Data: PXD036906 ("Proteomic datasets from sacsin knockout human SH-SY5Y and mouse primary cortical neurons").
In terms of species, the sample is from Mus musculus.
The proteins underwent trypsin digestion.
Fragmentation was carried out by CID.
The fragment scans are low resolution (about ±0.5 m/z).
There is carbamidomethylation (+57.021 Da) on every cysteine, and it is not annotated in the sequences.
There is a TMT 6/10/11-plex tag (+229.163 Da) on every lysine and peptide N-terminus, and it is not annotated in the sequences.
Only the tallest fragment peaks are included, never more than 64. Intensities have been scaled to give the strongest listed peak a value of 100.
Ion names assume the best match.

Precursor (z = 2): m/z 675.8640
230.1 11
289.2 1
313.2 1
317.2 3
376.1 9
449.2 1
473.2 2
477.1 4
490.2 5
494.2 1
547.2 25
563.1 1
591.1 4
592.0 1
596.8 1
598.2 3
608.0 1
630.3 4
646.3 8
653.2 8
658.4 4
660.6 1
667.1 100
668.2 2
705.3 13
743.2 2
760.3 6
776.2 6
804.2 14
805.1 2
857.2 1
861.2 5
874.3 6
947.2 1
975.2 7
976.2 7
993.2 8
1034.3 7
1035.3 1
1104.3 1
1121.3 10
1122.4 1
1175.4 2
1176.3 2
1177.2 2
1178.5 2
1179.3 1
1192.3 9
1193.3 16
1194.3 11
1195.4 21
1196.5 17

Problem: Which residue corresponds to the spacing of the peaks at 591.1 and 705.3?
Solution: Taking the difference yields 114.2, in agreement with asparagine (N), residue mass 114.0.

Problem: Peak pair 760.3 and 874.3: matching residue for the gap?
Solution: The spacing comes out at 114.0. That corresponds to asparagine (N), residue mass 114.0.

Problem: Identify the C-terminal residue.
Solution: That is lysine (K).

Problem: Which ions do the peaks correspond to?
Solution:
376.1: y1
490.2: y2
547.2: y3
646.3: y4
760.3: y5
874.3: y6
1034.3: y7
317.2: b1
477.1: b2
591.1: b3
705.3: b4
804.2: b5
861.2: b6
975.2: b7
776.2: a5
667.1: precursor-H2O^2
592.0: b3 iso1
805.1: b5 iso1
1035.3: y7 iso1

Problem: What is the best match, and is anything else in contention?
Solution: SCNNVGNK, almost certain

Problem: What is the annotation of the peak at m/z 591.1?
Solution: At m/z 591.1: b3, corresponding to the first 3 residues (SCN), charge 1+.

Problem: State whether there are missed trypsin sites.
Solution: None present.

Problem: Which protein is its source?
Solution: Isoform 3 of Elongation factor 1-delta (Eef1d, P57776-3), residues 293 to 300 (not unique: other genes encoding it, 1).

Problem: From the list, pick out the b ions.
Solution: b1, b2, b3, b4, b5, b6 and b7.